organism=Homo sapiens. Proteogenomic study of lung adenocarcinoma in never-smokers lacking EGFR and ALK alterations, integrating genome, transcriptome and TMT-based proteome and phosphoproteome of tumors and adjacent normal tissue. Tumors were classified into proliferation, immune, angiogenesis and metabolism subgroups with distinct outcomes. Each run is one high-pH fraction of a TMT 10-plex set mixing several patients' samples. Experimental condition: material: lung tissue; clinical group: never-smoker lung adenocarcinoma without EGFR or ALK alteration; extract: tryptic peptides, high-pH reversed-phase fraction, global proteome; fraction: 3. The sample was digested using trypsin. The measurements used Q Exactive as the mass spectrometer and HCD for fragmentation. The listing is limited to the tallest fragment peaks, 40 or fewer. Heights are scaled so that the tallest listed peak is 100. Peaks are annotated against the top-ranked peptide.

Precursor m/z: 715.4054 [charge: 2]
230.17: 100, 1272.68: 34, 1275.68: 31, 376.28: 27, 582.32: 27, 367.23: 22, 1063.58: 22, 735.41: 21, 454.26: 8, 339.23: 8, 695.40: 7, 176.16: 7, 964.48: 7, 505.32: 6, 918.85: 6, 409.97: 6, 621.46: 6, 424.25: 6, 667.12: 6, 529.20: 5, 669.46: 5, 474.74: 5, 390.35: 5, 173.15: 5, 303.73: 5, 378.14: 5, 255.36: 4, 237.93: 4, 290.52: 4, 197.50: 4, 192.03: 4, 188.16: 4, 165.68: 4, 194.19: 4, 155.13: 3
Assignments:
  376.28 y1+
  505.32 y2+
  735.41 y4+
  1063.58 y7+
  367.23 b1+
  454.26 b2+
  582.32 b3+
  695.40 b4+
  339.23 a1+
  230.17 whole tag
First choice: (tmt)-HSQLTEEK(tmt)
Match confidence: 99%
Modifications: a TMT 6/10/11-plex tag on the N-terminus and a TMT 6/10/11-plex tag on K8 | Calculated monoisotopic mass: 1428.7978 Da | Cleavages seen: 6 of 7 | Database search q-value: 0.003 | Residues whose order the peaks leave open: T5-E6